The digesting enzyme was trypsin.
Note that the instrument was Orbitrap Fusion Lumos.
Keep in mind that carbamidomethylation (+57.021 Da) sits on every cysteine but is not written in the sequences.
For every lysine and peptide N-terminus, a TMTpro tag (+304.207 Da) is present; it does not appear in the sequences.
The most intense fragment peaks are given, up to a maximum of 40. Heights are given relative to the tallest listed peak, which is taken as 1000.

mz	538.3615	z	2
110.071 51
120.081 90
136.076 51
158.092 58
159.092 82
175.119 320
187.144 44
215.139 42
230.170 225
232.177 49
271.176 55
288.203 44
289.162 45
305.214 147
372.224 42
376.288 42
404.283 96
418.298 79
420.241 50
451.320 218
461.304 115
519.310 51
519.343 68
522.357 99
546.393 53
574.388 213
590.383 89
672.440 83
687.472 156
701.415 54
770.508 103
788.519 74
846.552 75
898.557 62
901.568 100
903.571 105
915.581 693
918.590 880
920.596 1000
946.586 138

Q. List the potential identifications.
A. VGILTLR
Match confidence: near certain

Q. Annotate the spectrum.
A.
158.092: y1-NH3
175.119: y1
271.176: y2-NH3
288.203: y2
305.214: whole tag
372.224: y3-NH3
376.288: a1
404.283: b1
461.304: b2
546.393: a3
574.388: b3
672.440: y6
687.472: b4
770.508: b5-H2O
788.519: b5

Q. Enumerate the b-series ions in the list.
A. b1, b2, b3, b4 and b5.